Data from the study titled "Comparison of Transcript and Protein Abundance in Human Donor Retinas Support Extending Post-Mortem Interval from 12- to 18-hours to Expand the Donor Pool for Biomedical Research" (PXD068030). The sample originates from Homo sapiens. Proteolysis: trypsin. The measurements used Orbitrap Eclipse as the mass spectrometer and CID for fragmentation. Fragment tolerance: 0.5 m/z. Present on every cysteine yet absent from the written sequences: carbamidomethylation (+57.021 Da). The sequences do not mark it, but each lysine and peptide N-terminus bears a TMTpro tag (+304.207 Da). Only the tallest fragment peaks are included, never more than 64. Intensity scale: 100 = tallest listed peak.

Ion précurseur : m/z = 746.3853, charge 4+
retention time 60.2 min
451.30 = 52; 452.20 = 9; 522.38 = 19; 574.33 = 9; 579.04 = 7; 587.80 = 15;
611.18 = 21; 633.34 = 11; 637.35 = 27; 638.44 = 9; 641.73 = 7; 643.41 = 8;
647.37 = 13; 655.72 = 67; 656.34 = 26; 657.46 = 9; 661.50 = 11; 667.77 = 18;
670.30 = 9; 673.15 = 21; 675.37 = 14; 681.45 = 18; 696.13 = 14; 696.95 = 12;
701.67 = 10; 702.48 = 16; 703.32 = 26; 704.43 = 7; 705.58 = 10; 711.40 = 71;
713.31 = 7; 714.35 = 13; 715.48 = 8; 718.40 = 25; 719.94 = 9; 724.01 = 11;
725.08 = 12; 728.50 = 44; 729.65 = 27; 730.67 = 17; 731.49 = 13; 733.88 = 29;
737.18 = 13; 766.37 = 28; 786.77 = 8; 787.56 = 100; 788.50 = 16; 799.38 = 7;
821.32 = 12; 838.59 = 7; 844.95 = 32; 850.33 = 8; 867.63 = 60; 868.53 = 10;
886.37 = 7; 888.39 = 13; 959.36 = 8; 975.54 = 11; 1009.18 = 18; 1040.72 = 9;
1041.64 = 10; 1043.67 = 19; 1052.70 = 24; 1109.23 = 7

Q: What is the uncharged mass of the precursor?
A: Using (m/z − 1.00728) × 4, the mass is 2981.512 Da.

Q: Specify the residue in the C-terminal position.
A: Lysine, symbol K.

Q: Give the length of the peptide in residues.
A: Residue count: 21.

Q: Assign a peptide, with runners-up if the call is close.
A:
1. DPVQCSRDVVICPDASLEDAK | 99%

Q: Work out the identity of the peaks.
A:
* 451.30 = y1 +K
* 522.38 = y2 +A
* 637.35 = y3 +D
* 766.37 = y4 +E
* 705.58 = y10++
* 574.33 = b7++
* 681.45 = b9++ +DV
* 787.56 = b11++ +VI
* 867.63 = b12++ +C
* 1009.18 = b15++ +PDA
* 1052.70 = b16++ +S
* 1109.23 = b17++ +L
* 886.37 = b5-H2O
* 452.20 = y1 13C
* 638.44 = y3 13C

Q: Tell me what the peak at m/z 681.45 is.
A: The ion observed at m/z 681.45 is b9++. It represents the first 9 residues (DPVQCSRDV), charge 2+.